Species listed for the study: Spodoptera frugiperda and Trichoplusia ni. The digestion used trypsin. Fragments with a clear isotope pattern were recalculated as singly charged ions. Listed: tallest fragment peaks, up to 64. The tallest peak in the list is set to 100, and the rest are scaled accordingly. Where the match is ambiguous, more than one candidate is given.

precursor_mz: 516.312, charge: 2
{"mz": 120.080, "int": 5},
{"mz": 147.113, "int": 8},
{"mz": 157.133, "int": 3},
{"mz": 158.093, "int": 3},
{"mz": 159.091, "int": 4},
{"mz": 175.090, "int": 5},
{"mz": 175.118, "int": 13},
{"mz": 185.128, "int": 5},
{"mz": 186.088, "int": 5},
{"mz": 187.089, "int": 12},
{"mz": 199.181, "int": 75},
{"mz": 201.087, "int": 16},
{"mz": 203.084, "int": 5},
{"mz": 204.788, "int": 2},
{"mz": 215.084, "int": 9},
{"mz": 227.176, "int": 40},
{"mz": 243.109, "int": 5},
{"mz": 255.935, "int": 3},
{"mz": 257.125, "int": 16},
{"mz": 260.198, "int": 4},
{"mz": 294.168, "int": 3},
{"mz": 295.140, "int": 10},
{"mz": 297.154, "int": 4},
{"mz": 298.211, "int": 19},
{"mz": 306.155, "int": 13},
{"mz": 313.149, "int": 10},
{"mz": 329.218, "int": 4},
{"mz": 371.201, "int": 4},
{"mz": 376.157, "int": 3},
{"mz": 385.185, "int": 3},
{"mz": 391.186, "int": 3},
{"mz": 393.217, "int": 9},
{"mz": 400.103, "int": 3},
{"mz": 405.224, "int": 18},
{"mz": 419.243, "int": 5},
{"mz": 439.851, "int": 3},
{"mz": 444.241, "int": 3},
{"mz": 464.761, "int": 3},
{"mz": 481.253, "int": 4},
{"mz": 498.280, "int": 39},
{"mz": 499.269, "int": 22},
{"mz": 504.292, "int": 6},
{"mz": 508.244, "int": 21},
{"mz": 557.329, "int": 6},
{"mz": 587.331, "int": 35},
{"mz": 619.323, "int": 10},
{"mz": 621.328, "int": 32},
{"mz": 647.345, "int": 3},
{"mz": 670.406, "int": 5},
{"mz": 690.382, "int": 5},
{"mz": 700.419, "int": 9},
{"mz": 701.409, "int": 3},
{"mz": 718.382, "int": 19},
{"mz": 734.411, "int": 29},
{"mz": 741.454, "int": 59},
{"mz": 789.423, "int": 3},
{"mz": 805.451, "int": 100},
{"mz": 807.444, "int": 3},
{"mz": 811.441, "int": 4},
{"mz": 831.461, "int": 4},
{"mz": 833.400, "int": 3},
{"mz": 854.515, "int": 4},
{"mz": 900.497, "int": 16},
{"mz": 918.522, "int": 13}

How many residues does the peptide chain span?
Residues: 9.

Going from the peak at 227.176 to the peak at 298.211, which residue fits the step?
The observed gap, 71.035, agrees with the residue mass of alanine (A), 71.037.

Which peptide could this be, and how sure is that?
LLALIDM[Oxidation]VK
P(correct): 99%
Runners-up: none close

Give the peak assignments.
  147.11 y1
  393.22 y3
  508.24 y4
  621.33 y5
  734.41 y6
  805.45 y7
  227.18 b2
  298.21 b3
  329.22 y3-CH4SO
  557.33 y5-CH4SO
  741.45 y7-CH4SO
  199.18 a2
  157.13 int LA-CO
  185.13 int LA

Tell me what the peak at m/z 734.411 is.
The peak at m/z 734.411 comes from y6, that is, the last 6 residues (LIDMVK), charge 1+.

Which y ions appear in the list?
y1, y3, y4, y5, y6 and y7.

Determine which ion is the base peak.
The peak at m/z 805.451 comes from y7, that is, the last 7 residues (ALIDMVK), charge 1+.

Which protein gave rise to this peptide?
Vesicle-fusing ATPase (SFRICE_003131, A0A2H1VZQ1, Spodoptera frugiperda), residues 740 to 748; number of other genes with the same peptide: 2.